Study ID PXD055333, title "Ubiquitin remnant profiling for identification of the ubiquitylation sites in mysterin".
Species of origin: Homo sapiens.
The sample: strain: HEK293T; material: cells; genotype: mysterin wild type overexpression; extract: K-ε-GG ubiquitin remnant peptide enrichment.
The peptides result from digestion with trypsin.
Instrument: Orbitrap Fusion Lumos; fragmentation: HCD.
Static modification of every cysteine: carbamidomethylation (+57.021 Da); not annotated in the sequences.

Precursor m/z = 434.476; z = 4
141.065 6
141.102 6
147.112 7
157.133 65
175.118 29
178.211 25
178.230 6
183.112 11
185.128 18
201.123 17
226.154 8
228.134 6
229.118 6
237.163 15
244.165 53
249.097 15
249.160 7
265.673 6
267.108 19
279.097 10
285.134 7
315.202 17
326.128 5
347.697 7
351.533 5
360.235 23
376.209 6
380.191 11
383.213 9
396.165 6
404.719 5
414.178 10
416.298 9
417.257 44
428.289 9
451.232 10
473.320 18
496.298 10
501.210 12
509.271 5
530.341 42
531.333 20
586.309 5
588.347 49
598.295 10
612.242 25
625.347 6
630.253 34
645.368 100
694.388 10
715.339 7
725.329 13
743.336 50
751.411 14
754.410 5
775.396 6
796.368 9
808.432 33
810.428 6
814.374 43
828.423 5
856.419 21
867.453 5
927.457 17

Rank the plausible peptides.
ALEHFTDLYDIK[GG]R, 0.99

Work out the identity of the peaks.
{"175.118": "y1", "417.257": "y2", "530.341": "y3", "265.673": "y3^2", "645.368": "y4", "808.432": "y5", "404.719": "y5^2", "185.128": "b2", "451.232": "b4", "598.295": "b5", "814.374": "b7", "927.457": "b8", "796.368": "b7-18", "157.133": "a2", "380.191": "internal LEH", "396.165": "internal EHF-18", "414.178": "internal EHF", "501.210": "internal HFTD"}